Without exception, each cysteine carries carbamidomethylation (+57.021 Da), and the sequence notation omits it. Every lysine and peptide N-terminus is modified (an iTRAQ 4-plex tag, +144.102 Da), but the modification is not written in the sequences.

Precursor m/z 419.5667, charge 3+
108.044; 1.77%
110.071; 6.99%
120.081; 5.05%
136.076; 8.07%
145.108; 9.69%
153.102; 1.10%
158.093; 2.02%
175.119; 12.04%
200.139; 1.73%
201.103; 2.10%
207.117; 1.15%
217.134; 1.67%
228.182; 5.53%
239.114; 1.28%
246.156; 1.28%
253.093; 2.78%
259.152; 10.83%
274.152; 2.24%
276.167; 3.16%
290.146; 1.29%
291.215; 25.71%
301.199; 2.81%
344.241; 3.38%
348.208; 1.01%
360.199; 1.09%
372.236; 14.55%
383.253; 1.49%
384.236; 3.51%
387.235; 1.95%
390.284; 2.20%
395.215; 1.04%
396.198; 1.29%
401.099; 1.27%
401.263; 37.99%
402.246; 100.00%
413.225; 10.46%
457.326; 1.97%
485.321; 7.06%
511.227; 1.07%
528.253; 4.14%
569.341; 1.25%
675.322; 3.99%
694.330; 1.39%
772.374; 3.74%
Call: NILPFDHTR
Confidence: 99%
Other contenders: none
PTMs: only the fixed ones; Theoretical neutral mass: 1255.6795 Da; Precursor mass error: -1.0 ppm; Share of listed intensity explained: 33%; Cleavages seen: 8 of 8; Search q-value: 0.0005; Protein: Tyrosine-protein phosphatase non-receptor type 11 (Ptpn11, P35235); Protein positions: 281-289; Species: Mus musculus; Order not fixed by the main ion series: none
Annotation:
175.119 → y1
276.167 → y2
413.225 → y3
207.117 → y3^2
528.253 → y4
675.322 → y5
772.374 → y6
259.152 → b1
372.236 → b2
485.321 → b3
158.093 → y1-17
395.215 → y3-18
396.198 → y3-17
511.227 → y4-17
344.241 → a2
457.326 → a3
110.071 → imm H
120.081 → imm F
145.108 → tag ion

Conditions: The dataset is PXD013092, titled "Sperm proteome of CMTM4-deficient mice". Sample organism: Mus musculus. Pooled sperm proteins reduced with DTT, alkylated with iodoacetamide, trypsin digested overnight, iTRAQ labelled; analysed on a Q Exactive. Recorded for this sample: material: sperm; itraq mix: Cmtm4 knockout and wild type. Peptides were produced with trypsin as the protease. Instrument: Q Exactive.